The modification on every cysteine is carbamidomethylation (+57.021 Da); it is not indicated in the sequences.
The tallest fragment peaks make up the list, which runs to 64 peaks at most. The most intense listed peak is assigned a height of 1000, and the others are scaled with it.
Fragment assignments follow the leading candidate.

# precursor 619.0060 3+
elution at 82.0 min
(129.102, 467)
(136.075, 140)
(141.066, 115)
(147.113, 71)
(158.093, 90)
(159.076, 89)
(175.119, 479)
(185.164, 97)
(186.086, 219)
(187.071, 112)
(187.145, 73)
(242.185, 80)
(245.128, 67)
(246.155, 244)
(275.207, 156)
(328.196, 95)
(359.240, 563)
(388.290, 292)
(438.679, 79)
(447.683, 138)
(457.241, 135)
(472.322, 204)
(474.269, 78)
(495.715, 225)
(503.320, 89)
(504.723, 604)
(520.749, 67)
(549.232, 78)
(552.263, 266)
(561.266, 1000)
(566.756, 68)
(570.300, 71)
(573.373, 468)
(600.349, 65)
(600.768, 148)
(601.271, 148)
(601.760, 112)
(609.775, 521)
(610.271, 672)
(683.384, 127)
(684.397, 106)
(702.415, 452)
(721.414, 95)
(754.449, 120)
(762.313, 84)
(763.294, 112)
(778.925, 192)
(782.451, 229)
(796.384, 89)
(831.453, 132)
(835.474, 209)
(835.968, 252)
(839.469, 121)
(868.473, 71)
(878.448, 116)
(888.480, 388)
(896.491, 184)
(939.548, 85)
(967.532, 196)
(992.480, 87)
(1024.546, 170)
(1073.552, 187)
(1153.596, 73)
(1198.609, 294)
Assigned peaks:
y(1) +R: 175.119
y(2) +A: 246.155
y(3) +I: 359.240
y(4) +I: 472.322
y(5) +T: 573.373
y(6) +E: 702.415
y(7) +E: 831.453
y(8) +G: 888.480
y(11) +GGA: 1073.552
y(14)++ +RLV: 721.414
y(15)++ +D: 778.925
y(16)++ +I: 835.474
b(2) +AN: 186.086
b(5) +IDR: 570.300
b(6) +L: 683.384
b(7) +V: 782.451
b(8) +G: 839.469
b(9) +G: 896.491
b(10) +A: 967.532
b(11) +G: 1024.546
b(12) +E: 1153.596
y(6)-H2O: 684.397
a(2): 158.093
int(GE-CO): 159.076
int(GE): 187.071
y(16)++ 13C: 835.968
Matches:
1. ANIDRLVGGAGEETIIAR (very strong)
PTMs: none
Chemical formula: C78H135N25O27
Calculated monoisotopic mass: 1853.9959 Da
Error: +0.1 ppm
Bond coverage: 16 of 17
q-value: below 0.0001
Neutral mass: 1853.996 Da
Order not fixed by the main ion series: A1-N2

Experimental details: The sample was taken from Bacillus atrophaeus ATCC 9372. Recorded for this sample: strain: ATCC 9372; material: spores; extract: SDS-PAGE single band, trypsin digest. Digestion was done with trypsin. Instrument for these spectra: Q Exactive HF.